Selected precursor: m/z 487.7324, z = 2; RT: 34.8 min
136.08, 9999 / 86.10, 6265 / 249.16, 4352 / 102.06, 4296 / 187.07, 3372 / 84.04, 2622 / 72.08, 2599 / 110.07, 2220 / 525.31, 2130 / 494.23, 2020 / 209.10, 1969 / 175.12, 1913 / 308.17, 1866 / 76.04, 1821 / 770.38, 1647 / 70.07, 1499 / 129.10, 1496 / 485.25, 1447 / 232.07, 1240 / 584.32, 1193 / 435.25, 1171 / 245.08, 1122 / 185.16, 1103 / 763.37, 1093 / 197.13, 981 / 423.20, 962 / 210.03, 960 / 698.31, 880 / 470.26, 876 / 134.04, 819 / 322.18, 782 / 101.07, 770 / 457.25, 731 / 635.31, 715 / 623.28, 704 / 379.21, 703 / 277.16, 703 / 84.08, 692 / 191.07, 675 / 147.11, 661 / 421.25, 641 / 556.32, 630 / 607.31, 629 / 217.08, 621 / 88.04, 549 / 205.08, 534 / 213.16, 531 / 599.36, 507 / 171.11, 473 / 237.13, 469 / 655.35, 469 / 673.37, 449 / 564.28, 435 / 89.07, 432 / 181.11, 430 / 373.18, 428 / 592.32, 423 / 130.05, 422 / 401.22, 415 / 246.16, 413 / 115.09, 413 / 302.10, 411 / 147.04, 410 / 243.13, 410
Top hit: YLAHVADEG
Probability correct: 0.99
Mods: none
Precursor mass error: -0.3 ppm
Backbone bonds with an ion: 6 of 8
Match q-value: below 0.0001
From protein: Beta-lactamase-like protein (RAM_41580, A0A9R0UDG3)
Organism: Amycolatopsis mediterranei
Annotated peaks:
immonium V 72.08
y1 76.04
immonium E-H2O 84.04
immonium L/I 86.10
immonium D 88.04
immonium E 102.06
immonium H 110.07
immonium Y 136.08
int(VA) 171.11
int(AH-CO) 181.11
y2-H2O 187.07
y2 205.08
int(AH) 209.10
int(DE-CO) 217.08
int(HV) 237.13
int(DE) 245.08
a2 249.16
b2 277.16
y3-H2O 302.10
int(AHV) 308.17
int(LAH) 322.18
int(AHVA) 379.21
int(HVAD) 423.20
b4 485.25
a5 556.32
b5 584.32
b6 655.35
y7 698.31
b7 770.38
Likely interfering peptide: VIQAYPER [z=2] - y1 175.12, b2 213.16, y3 401.22, y4 564.28, y5 635.31, y6 763.37

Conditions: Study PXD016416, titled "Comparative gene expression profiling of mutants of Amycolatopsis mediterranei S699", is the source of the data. The sample under study is from Amycolatopsis mediterranei S699. Experimental condition: material: cells. Enzyme: trypsin. MS used: Q Exactive.